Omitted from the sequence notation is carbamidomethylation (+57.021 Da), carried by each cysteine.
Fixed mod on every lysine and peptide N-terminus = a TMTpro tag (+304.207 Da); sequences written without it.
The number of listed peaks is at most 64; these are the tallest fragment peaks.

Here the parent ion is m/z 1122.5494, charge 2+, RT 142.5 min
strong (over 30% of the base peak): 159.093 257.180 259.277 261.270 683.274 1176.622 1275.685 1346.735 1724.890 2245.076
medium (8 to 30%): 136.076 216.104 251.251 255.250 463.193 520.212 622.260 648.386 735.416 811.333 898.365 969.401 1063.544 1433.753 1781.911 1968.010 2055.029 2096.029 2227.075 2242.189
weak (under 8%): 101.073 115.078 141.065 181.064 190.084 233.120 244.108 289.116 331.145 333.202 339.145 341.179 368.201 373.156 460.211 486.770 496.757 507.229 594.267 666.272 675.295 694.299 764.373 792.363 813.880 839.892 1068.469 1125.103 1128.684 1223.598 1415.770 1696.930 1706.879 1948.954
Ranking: {"LTESPCALVASQYGWSGN": 0.99}
Mods: only the fixed ones
Formula: C92[13C]7H151N23[15N]2O32S
Explained intensity: 58%
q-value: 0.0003
Protein: Endoplasmin (Hsp90b1, G3HQM6)
Residues: 640-657
Neutral mass: 2243.084 Da
Peak labels:
1275.685 → b9
159.093 → immonium W
1176.622 → b8
1346.735 → b10
1724.890 → b13
683.274 → y6
735.416 → b4
1063.544 → b7
1433.753 → b11
898.365 → y8
1781.911 → b14
811.333 → y7
520.212 → y5
969.401 → y9
648.386 → b3
136.076 → immonium Y
2055.029 → b16
463.193 → y4
190.084 → y2
1706.879 → b13-H2O
244.108 → int(GW)
1068.469 → y10

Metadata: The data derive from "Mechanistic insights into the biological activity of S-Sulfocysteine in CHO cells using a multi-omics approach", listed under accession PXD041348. The sample is from Cricetulus griseus. The sample was digested using trypsin. The measurements were made on timsTOF Pro.